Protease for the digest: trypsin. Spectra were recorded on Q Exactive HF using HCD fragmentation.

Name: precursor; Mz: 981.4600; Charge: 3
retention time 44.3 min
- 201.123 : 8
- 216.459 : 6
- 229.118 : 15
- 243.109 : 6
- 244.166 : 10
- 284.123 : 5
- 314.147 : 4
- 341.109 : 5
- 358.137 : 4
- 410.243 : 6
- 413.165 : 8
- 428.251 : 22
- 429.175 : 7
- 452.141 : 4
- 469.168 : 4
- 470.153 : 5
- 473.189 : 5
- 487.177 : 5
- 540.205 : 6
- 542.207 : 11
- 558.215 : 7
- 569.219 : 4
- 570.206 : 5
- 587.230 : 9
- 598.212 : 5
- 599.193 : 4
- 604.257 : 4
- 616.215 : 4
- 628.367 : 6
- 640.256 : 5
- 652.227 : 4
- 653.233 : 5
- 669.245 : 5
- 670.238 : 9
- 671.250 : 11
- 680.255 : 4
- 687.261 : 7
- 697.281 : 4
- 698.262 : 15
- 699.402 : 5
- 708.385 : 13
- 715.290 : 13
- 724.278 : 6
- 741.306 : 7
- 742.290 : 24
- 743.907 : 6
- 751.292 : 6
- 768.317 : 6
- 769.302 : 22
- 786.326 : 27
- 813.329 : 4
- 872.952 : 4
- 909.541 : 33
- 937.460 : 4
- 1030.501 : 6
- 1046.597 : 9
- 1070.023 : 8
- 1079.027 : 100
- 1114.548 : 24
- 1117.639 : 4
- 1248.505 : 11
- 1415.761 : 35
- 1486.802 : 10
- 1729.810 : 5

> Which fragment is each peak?
a2 = 201.123 | b2 = 229.118 | internal NQ = 243.109 | y2 = 244.166 | internal PGE = 284.123 | internal NQA = 314.147 | internal DNQ = 358.137 | y4-H2O = 410.243 | internal PGEE = 413.165 | y4 = 428.251 | internal DNQA = 429.175 | b4 = 473.189 | internal EDNQ = 487.177 | internal PGEEE = 542.207 | b5-H2O = 569.219 | b5-NH3 = 570.206 | b5 = 587.230 | y6 = 628.367 | internal PGEEEE = 671.250 | b6-H2O = 697.281 | b6-NH3 = 698.262 | y7 = 699.402 | y14++ = 708.385 | b6 = 715.290 | y15++ = 743.907 | b7-H2O = 768.317 | b7-NH3 = 769.302 | b7 = 786.326 | y17++ = 872.952 | y9 = 909.541 | y18++ = 937.460 | y20++ = 1030.501 | y10 = 1046.597 | y21-H2O++ = 1070.023 | y21++ = 1079.027 | y22++ = 1114.548 | y11 = 1117.639 | y14 = 1415.761 | y15 = 1486.802

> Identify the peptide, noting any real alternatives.
  VEEDNQAPGEEEEAPSNAHPLASLPSPK (prob. 0.99)

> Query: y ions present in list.
y2, y4, y6, y7, y9, y10, y11, y14, y15, y17, y18, y20, y21 and y22.

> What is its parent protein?
Chromogranin-A (CHGA, P05059), residues 163 to 190; the same sequence is also encoded elsewhere (other genes: 1).